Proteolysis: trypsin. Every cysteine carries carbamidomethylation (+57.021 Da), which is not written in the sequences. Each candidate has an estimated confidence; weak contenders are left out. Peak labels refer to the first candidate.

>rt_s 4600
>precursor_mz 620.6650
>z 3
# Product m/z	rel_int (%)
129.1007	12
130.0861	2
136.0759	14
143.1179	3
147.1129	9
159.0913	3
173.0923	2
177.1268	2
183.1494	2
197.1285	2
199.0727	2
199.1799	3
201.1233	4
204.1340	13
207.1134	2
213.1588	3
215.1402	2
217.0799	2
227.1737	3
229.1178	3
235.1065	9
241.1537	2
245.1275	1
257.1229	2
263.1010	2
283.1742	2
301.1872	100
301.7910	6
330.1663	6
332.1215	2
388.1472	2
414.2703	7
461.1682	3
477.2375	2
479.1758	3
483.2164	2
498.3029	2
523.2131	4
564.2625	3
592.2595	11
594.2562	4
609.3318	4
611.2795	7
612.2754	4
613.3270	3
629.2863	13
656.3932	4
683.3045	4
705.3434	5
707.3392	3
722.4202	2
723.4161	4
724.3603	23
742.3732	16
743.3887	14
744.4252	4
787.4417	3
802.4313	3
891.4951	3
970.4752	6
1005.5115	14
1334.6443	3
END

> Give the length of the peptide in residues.
Length: 17 residues.

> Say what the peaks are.
147.1129: y1 +K, 204.1340: y2 +G, 301.1872: y3 +P, 414.2703: y4 +I, 656.3932: y6 +EL, 1005.5115: y9 +DFS, 629.2863: b6, 742.3732: b7 +L, 970.4752: b9 +ID, 129.1007: y1-H2O, 130.0861: y1-NH3, 283.1742: y3-H2O, 483.2164: b5-H2O, 611.2795: b6-H2O, 724.3603: b7-H2O, 477.2375: b9-NH3²⁺, 217.0799: a2, 199.1799: int LI-CO, 201.1233: int ID-CO, 207.1134: int FS-CO, 227.1737: int LI, 229.1178: int ID, 235.1065: int FS, 257.1229: int GAQ, 263.1010: int DF, 330.1663: int SEL, 479.1758: int DFSE

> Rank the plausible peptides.
EDKGAQLIDFSELIPGK 99%

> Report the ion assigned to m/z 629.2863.
The peak at m/z 629.2863 is b6: the first 6 residues (EDKGAQ), charge 1+.

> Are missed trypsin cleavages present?
Cleavage did not occur after K3; the total is 1.

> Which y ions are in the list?
y1, y2, y3, y4, y6 and y9.

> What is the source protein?
arginine--tRNA ligase (SMACR_08028, A0A8S8ZRE2), residues 432 to 448.